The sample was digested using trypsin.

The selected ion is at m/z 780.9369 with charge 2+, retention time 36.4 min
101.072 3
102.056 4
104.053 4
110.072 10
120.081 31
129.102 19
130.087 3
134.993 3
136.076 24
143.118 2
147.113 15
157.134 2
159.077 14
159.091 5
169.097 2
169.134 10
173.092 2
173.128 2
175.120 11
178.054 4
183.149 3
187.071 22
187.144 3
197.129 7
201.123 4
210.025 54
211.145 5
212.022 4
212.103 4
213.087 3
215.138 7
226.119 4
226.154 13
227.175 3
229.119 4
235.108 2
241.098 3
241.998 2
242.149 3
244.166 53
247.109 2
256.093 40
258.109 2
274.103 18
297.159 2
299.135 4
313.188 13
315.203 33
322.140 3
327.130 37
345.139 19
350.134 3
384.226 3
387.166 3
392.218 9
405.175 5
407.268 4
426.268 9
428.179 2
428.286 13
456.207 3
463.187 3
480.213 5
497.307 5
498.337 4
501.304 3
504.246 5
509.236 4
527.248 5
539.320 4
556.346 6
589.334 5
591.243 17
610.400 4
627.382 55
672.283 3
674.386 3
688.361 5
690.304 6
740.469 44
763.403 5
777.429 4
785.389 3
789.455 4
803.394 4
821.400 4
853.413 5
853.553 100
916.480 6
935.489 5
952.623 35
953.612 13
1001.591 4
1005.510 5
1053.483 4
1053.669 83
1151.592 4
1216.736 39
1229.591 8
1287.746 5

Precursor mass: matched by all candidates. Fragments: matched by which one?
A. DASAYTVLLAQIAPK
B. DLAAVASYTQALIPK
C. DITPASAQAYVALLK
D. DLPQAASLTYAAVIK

(A)

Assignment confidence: very strong
Peak assignments:
| m/z | ion |
|---|---|
| 853.553 | y8 |
| 1053.669 | y10 |
| 627.382 | y6 |
| 244.166 | y2 |
| 740.469 | y7 |
| 256.093 | b3-H2O |
| 1216.736 | y11 |
| 327.130 | b4-H2O |
| 952.623 | y9 |
| 315.203 | y3 |
| 136.076 | imm(Y) |
| 187.071 | b2 |
| 129.102 | y1-H2O |
| 345.139 | b4 |
| 274.103 | b3 |
| 591.243 | b6-H2O |
| 147.113 | y1 |
| 159.077 | a2 |
| 226.154 | y2-H2O |
| 428.286 | y4 |
| 313.188 | int LAQ |
| 426.268 | int LLAQ |
| 916.480 | b9-H2O |
| 556.346 | y5 |
| 690.304 | b7-H2O |
| 1005.510 | b10 |
| 803.394 | b8-H2O |
| 821.400 | b8 |
| 201.123 | int TV |
| 539.320 | y5-NH3 |
| 242.149 | int QI |
| 130.087 | y1-NH3 |
| 101.072 | imm(Q) |
| 384.226 | int AQIA |
| 322.140 | int SAY |
| 227.175 | int LL |
| 235.108 | int AY |
| 169.097 | int AP |
| 173.128 | int TV-CO |